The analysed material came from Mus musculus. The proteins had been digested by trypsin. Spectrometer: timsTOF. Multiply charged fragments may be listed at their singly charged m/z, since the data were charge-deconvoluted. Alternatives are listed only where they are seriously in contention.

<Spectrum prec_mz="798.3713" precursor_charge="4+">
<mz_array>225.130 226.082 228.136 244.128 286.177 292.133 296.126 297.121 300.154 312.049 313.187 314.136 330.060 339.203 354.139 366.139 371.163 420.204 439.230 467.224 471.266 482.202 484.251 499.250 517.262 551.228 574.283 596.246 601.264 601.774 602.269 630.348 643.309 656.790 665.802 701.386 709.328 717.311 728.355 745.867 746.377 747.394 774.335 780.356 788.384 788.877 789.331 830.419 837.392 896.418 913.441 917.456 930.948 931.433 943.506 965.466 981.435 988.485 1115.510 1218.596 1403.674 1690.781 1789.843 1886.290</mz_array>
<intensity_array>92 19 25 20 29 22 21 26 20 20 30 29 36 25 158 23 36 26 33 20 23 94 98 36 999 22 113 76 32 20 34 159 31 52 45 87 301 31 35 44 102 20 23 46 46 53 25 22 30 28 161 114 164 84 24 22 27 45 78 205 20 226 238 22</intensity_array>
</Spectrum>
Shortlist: {"AIQK(+57.02)DDGQSDSQAVDGDGKTEASEALPSEGK": "long shot", "AIQKD(+57.02)DGQSDSQAVDGDGKTEASEALPSEGK": "long shot", "AIQKDD(+57.02)GQSDSQAVDGDGKTEASEALPSEGK": "long shot", "(+57.02)-AIQKDDGQSDSQAVDGDGKTEASEALPSEGK": "long shot"}
Neutral mass: 3189.456 Da
Interpreted peaks under the best match: 420.204 [y4] | 517.262 [y5 +P] | 630.348 [y6 +L] | 701.386 [y7 +A] | 830.419 [y8 +E] | 917.456 [y9 +S] | 988.485 [y10 +A] | 1218.596 [y12 +TE] | 1403.674 [y14 +GK] | 788.384 [y16^2 +GD] | 1690.781 [y17 +D] | 1789.843 [y18 +V] | 930.948 [y19^2 +A] | 313.187 [b3 +AIQ] | 728.355 [b6 +K(+57.02)DD] | 913.441 [b8 +GQ] | 1115.510 [b10 +SD] | 601.774 [b11^2 +S] | 665.802 [b12^2 +Q] | 499.250 [y5-18] | 837.392 [y17-17^2] | 896.418 [b8-17] | 656.790 [b12-18^2] | 296.126 [internal PSE-18] | 314.136 [internal PSE]